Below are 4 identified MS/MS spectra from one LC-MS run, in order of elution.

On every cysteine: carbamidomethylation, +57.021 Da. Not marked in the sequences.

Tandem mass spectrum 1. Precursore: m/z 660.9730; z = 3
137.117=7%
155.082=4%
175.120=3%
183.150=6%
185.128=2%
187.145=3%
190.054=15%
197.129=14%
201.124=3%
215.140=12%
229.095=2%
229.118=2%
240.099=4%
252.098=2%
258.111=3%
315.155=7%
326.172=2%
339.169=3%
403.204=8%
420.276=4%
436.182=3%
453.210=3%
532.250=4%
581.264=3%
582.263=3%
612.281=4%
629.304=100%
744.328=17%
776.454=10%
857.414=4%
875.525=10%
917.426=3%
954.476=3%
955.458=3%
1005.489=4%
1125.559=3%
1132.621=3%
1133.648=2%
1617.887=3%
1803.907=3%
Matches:
* ELNNQEQNGPIDPENNR [highly likely, 90%]
Modifications: none
Measured neutral mass: 1979.897 Da
What each peak is: 629.304 [y5], 744.328 [y6], 215.140 [a2], 403.204 [y3], 315.155 [y5 2+], 532.250 [y4], 155.082 [internal GP], 240.099 [internal QE-H2O], 612.281 [y5-NH3], 857.414 [y7], 201.124 [internal ID-CO], 581.264 [b5-H2O], 175.120 [y1], 453.210 [b4-H2O], 917.426 [y16-H2O 2+], 954.476 [y8], 258.111 [internal QE], 339.169 [b3-H2O], 229.118 [internal ID], 326.172 [internal PID], 229.095 [internal NN]

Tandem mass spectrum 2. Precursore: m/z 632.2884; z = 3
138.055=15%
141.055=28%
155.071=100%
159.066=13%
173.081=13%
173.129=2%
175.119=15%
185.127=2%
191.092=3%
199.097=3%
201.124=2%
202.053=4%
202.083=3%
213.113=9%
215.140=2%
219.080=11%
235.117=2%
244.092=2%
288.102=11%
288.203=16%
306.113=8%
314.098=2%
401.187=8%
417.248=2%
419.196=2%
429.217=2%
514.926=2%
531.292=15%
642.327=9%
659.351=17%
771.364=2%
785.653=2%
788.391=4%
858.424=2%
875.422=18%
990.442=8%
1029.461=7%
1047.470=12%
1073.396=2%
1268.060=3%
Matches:
* AM(ox)SLVSNEGDSEQNEIR [almost certain, 99%]
Modifications: oxidation on M2
Measured neutral mass: 1893.843 Da
What each peak is: 875.422 [y7], 659.351 [y5], 288.203 [y2], 175.119 [y1], 531.292 [y4], 1047.470 [y9], 288.102 [b3-H2O], 219.080 [b2], 642.327 [y5-NH3], 990.442 [y8], 401.187 [b4-H2O], 306.113 [b3], 1029.461 [y9-H2O], 788.391 [y6], 202.083 [internal SN], 417.248 [y3], 244.092 [internal NE], 173.129 [internal SL-CO], 419.196 [b4], 201.124 [internal SL], 771.364 [y6-NH3]

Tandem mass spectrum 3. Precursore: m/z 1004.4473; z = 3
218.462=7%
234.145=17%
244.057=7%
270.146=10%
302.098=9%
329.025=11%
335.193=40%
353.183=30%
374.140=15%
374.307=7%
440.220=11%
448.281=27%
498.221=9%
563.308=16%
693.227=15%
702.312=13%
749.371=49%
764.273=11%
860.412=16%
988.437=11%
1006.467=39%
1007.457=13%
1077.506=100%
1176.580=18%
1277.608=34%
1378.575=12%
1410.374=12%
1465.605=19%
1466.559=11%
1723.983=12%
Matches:
* (ac)-M(ox)TTDEGAKNNEESPTATVAEQGEDITSK [highly likely, 90%]
Modifications: acetylation on the N-terminus and oxidation on M1
Measured neutral mass: 3010.320 Da
What each peak is: 1077.506 [y10], 749.371 [y7], 335.193 [y3], 1006.467 [y9], 1277.608 [y12], 448.281 [y4], 1176.580 [y11], 234.145 [y2], 860.412 [y8-NH3], 563.308 [y5], 693.227 [b6], 374.140 [b3-H2O], 764.273 [b7], 270.146 [internal PTA], 302.098 [internal DEG]

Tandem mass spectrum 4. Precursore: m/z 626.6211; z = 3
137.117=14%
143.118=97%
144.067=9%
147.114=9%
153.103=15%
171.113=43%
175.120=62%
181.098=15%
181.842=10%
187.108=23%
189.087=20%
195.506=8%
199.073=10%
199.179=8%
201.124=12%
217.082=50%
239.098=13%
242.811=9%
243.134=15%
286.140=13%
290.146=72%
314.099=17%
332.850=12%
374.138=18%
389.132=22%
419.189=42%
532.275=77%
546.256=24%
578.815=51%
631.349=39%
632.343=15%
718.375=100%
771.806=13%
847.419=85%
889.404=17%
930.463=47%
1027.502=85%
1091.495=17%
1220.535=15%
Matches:
* AVDTDGVEPM(ox)ESVLEDR [almost certain, 99%]
Modifications: oxidation on M10
Measured neutral mass: 1876.841 Da
What each peak is: 718.375 [y6], 143.118 [a2], 1027.502 [y9-CH4SO], 847.419 [y7], 532.275 [y4], 290.146 [y2], 175.120 [y1], 217.082 [internal DT], 171.113 [b2], 419.189 [y3], 631.349 [y5], 546.256 [y9 2+], 187.108 [internal SV], 389.132 [internal DTDG], 189.087 [internal DT-CO], 374.138 [internal EPM(ox)], 1091.495 [y9], 1220.535 [y10], 243.134 [internal LE], 153.103 [b2-H2O], 286.140 [b3], 199.073 [internal DT-H2O]

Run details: The biological source of the sample is Homo sapiens. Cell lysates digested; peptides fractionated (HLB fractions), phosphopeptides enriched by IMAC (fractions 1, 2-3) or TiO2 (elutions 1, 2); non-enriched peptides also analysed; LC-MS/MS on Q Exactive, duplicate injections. Proteins were proteolysed with trypsin. Acquired with HCD fragmentation.